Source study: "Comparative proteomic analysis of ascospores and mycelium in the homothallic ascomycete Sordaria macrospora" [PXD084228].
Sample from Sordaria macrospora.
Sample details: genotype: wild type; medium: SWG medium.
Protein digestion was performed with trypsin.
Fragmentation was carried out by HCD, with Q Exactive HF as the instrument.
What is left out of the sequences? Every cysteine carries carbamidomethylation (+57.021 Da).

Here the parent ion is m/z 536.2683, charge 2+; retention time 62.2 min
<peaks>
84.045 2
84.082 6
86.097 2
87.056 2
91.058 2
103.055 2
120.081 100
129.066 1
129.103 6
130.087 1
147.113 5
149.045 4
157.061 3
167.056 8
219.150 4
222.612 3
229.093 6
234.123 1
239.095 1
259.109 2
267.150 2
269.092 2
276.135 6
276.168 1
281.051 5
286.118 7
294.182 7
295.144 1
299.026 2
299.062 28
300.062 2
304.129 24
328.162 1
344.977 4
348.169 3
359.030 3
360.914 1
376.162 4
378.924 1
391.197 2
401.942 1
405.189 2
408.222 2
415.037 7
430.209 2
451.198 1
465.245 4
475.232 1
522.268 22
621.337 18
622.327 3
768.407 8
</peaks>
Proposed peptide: (+27.99)-QFFVGGNFK
Estimated confidence: highly likely
Modifications: formylation on the N-terminus; Bonds covered: 8 of 8
Ions assigned:
147.113	y1 +K
294.182	y2 +F
408.222	y3 +N
465.245	y4 +G
522.268	y5 +G
621.337	y6 +V
768.407	y7 +F
157.061	b1 +(+27.99)-Q
304.129	b2 +F
451.198	b3 +F
129.103	y1-H2O
130.087	y1-NH3
391.197	y3-NH3
286.118	b2-H2O
129.066	a1
276.135	a2
229.093	int. GGN
267.150	int. FF-CO
295.144	int. FF
328.162	int. VGGN
376.162	int. GGNF
84.045	immonium Q-NH3
84.082	immonium K-NH3
87.056	immonium N
120.081	immonium F